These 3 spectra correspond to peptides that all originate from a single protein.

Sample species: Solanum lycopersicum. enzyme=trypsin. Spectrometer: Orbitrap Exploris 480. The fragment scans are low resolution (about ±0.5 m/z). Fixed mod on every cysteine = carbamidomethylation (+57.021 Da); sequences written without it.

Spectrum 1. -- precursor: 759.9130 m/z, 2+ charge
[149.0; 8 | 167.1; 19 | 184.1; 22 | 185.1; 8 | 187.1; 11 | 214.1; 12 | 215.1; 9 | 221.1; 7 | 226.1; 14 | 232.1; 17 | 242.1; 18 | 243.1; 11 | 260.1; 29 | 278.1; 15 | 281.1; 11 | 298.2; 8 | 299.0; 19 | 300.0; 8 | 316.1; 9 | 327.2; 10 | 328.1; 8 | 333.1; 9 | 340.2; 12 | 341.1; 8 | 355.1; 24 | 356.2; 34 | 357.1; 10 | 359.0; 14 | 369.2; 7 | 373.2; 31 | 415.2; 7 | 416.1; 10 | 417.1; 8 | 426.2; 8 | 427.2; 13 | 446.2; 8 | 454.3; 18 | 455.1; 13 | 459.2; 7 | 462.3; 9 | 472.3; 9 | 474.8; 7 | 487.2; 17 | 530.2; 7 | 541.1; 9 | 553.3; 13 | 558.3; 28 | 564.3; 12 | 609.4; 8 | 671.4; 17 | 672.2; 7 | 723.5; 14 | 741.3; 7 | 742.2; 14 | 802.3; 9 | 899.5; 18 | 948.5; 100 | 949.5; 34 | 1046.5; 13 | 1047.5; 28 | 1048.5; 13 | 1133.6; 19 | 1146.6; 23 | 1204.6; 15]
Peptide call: QMIVVPQNFAIMK (0.99)
Fragment assignments:
278.1 → y2
462.3 → y4
609.4 → y5
723.5 → y6
426.2 → y7^2
948.5 → y8
474.8 → y8^2
1047.5 → y9
1146.6 → y10
260.1 → b2
373.2 → b3
472.3 → b4
242.1 → b2-H2O
355.1 → b3-H2O
356.2 → b3-NH3
454.3 → b4-H2O
553.3 → b5-H2O
232.1 → a2
357.1 → b3-NH3 isotope
949.5 → y8 isotope
1048.5 → y9 isotope

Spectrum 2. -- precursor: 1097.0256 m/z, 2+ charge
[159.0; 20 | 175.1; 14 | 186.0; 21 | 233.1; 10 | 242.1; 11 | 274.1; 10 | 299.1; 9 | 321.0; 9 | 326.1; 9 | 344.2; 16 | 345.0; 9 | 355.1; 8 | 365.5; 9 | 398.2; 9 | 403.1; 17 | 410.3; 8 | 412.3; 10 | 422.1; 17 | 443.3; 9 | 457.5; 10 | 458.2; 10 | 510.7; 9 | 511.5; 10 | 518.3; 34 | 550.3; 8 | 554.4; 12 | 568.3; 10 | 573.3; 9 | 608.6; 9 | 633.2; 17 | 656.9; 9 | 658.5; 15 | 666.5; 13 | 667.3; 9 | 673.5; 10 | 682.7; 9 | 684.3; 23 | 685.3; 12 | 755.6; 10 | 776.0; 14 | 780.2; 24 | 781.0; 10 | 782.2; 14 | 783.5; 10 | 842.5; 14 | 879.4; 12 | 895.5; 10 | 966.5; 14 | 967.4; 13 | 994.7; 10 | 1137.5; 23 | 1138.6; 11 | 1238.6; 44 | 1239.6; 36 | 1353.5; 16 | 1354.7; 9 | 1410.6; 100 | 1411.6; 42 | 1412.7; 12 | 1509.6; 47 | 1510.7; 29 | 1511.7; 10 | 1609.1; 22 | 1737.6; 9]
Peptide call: GTGQIQVVGDTGNSVFDDEVR (0.99)
Fragment assignments:
175.1 → y1
274.1 → y2
403.1 → y3
518.3 → y4
633.2 → y5
780.2 → y6
879.4 → y7
966.5 → y8
1137.5 → y10
1238.6 → y11
1353.5 → y12
1410.6 → y13
1509.6 → y14
159.0 → b2
344.2 → b4
684.3 → b7
326.1 → b4-H2O
568.3 → b6-NH3
685.3 → b7 isotope
1138.6 → y10 isotope
1239.6 → y11 isotope
1354.7 → y12 isotope
1411.6 → y13 isotope
1510.7 → y14 isotope

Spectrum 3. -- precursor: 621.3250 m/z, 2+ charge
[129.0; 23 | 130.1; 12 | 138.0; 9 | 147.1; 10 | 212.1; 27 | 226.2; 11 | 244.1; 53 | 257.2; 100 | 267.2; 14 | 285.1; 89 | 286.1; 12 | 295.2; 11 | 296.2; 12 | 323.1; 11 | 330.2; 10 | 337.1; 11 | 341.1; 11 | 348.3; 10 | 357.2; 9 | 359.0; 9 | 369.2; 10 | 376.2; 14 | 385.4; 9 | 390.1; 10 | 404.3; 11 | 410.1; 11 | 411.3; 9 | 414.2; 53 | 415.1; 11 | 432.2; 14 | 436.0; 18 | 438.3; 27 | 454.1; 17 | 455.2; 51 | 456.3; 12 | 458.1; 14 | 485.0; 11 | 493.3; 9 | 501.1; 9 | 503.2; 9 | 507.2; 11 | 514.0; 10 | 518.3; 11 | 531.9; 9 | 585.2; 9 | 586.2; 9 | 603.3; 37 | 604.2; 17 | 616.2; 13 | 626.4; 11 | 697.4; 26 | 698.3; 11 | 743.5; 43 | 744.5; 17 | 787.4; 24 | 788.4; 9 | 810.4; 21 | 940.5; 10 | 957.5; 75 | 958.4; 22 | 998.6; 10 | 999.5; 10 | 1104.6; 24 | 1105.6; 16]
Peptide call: HFFLAGNPNPK (0.99)
Fragment assignments:
147.1 → y1
244.1 → y2
455.2 → y4
626.4 → y6
697.4 → y7
810.4 → y8
957.5 → y9
1104.6 → y10
285.1 → b2
432.2 → b3
616.2 → b5
787.4 → b7
998.6 → b9
129.0 → y1-H2O
226.2 → y2-H2O
438.3 → y4-NH3
414.2 → b3-H2O
257.2 → a2
404.3 → a3
415.1 → b3-H2O isotope
456.3 → y4 isotope
698.3 → y7 isotope
788.4 → b7 isotope
958.4 → y9 isotope
1105.6 → y10 isotope

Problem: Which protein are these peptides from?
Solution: Cupin type-1 domain-containing protein (LOC101253426, A0A3Q7I7H2).

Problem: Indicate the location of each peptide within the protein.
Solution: HFFLAGNPNPK (207-217), GTGQIQVVGDTGNSVFDDEVR (390-410), QMIVVPQNFAIMK (413-425).

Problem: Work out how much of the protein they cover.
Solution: covered=45; length=513 residues; coverage=9%